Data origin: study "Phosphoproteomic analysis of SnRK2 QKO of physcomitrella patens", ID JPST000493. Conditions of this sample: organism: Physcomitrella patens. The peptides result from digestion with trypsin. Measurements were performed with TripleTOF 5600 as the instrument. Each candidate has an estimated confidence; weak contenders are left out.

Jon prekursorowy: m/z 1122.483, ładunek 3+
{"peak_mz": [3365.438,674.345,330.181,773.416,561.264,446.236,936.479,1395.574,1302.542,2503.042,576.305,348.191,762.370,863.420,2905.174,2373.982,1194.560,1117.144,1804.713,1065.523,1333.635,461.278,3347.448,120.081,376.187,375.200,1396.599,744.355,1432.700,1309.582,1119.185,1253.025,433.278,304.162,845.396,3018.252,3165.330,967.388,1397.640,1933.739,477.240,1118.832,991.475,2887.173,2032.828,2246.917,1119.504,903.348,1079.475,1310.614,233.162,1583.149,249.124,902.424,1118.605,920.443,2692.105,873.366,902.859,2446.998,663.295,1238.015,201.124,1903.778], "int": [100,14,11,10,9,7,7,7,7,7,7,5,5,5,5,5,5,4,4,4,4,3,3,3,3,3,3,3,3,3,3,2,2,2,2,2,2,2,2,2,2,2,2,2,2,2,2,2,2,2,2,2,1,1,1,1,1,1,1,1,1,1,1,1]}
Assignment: VTFLDGETGAENVVEC(gsh)SDEEYVLDAAER (0.85)
Modifications: glutathionylation on C16
Theoretical neutral mass: 3364.4235 Da
Precursor neutral mass: 3364.427 Da
Order taken from the database: V1-T2, G6-E7, E11-V13, C16-S17, E27-R28
Peaks accounted for: 3365.438 is precursor; 674.345 is y6; 330.181 is b3-H2O; 773.416 is y7; 561.264 is y5; 446.236 is y4; 936.479 is y8; 1395.574 is y23^2; 1302.542 is y21^2; 2503.042 is y20; 576.305 is b5; 348.191 is b3; 762.370 is b7; 863.420 is b8; 2905.174 is y24; 1194.560 is y10; 1804.713 is y13; 1065.523 is y9; 1333.635 is b13; 461.278 is b4; 120.081 is Imm-F; 376.187 is FLD internal; 375.200 is y3; 744.355 is b7-H2O; 1432.700 is b14; 1309.582 is y11; 304.162 is y2; 845.396 is b8-H2O; 3018.252 is y25; 3165.330 is y26; 967.388 is y14^2; 1933.739 is y14; 991.475 is b10; 2887.173 is y24-H2O; 2032.828 is y15; 1583.149 is y26^2; 249.124 is TF internal; 902.424 is b9-H2O; 920.443 is b9; 2692.105 is b22; 902.859 is y13^2; 201.124 is b2